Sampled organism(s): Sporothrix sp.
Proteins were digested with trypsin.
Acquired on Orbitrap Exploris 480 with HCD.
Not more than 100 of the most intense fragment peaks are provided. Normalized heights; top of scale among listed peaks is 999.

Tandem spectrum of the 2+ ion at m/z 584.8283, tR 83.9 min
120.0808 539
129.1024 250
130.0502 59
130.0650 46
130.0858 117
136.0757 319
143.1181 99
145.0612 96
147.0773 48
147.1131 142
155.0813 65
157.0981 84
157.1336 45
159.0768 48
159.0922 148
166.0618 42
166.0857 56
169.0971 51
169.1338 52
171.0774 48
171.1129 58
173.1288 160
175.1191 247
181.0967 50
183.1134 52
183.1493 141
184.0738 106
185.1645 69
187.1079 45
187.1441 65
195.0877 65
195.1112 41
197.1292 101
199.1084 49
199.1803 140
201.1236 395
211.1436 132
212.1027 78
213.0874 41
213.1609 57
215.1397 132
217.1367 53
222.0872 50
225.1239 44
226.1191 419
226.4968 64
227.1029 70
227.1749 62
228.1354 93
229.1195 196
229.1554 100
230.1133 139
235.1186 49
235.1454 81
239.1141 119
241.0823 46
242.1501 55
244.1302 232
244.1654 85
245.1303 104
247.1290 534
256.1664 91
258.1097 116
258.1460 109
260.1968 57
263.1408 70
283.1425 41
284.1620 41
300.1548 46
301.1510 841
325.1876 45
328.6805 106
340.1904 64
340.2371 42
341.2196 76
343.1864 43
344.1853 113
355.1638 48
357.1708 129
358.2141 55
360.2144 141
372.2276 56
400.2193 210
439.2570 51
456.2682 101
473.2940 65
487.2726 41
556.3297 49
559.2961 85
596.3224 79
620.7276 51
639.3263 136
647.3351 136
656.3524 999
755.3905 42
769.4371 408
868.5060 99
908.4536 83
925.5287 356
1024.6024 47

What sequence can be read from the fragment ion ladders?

Charge 2+ and m/z 584.8283 put the neutral mass of the precursor at 1167.642 Da.

y series, read from the C-terminus, starting from water plus a proton (19.018):
y1 175.1191: +156.1013 = R
y ion 559.2961: +384.1770 = a stretch of undetermined residues
y ion 656.3524: +97.0563 = P
y ion 769.4371: +113.0847 = L/I
y ion 868.5060: +99.0689 = V
y ion 925.5287: +57.0227 = G
y ion 1024.6024: +99.0737 = V
Gap between the last y ion and the whole peptide (MH+): 144.05 = possibly G + S (order not shown)

b series (read from the N-terminus; start 1.007, a proton):
b ion 145.0612: +144.0539 = possibly G + S (order not shown)
b ion 244.1302: +99.0690 = V
b ion 301.1510: +57.0208 = G
b ion 400.2193: +99.0683 = V

Reading, N- to C-terminus: <gap 144.0539>VGVLP<gap 384.1770>R (unresolved stretches are given as masses). L = Leu or Ile.

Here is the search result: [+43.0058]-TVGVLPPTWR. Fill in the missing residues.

144.0539 Da is [+43.0058]-T, whose residues add up to 144.053.
384.1770 Da is PTW, whose residues add up to 384.180.
Calculated mass 1167.640 Da; observed 1167.642 Da.

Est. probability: 0.85
Fragment assignments: 656.3524 -> y5, 301.1510 -> b3, 226.1191 -> b2-H2O, 769.4371 -> y6, 925.5287 -> y8, 175.1191 -> y1, 244.1302 -> b2, 400.2193 -> b4, 159.0922 -> immonium W, 639.3263 -> y5-NH3, 328.6805 -> y5++, 868.5060 -> y7, 145.0612 -> b1, 256.1664 -> int. VGV, 559.2961 -> y4, 372.2276 -> a4, 1024.6024 -> y9, 343.1864 -> y2-H2O, 283.1425 -> b3-H2O